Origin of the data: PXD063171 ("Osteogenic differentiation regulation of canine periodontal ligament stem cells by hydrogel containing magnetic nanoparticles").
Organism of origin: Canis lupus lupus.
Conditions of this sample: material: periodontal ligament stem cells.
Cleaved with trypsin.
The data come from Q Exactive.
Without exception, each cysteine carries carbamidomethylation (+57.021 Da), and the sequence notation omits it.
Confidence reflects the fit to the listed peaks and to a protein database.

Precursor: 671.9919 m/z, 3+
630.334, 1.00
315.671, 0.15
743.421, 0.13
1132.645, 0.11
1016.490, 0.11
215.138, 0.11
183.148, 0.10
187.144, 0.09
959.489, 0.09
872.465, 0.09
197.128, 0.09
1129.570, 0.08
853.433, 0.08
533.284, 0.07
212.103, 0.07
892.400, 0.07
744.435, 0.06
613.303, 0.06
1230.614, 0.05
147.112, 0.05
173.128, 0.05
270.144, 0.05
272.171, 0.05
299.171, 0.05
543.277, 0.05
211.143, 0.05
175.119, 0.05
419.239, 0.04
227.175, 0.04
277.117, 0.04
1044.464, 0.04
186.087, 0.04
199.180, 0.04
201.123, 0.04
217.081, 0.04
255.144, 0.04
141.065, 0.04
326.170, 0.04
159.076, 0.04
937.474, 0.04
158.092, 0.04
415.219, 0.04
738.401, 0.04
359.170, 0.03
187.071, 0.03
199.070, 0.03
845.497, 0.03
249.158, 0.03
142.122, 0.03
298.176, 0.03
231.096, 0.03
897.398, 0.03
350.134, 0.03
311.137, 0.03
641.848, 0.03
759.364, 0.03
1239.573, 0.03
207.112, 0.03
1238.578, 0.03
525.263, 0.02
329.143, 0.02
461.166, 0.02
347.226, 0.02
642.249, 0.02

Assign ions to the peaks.
  175.119 y1
  272.171 y2
  419.239 y3
  533.284 y4
  630.334 y5
  315.671 y5^2+
  743.421 y6
  872.465 y7
  959.489 y8
  215.138 b2
  415.219 b4
  543.277 b5
  892.400 b8
  158.092 y1-NH3
  255.144 y2-NH3
  613.303 y5-NH3
  197.128 b2-H2O
  326.170 b3-H2O
  525.263 b5-H2O
  759.364 b7-H2O
  187.144 a2
  183.148 internal IP-CO
  199.070 internal SE-H2O
  211.143 internal IP
  212.103 internal PN
  217.081 internal SE
  231.096 internal TE
  311.137 internal EAQ-H2O
  329.143 internal EAQ
  350.134 internal SFD
  359.170 internal PNF

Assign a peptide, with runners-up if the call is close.
LTEAQSFDYSEIPNFPR
Match probability: 99%
Other candidates: n/a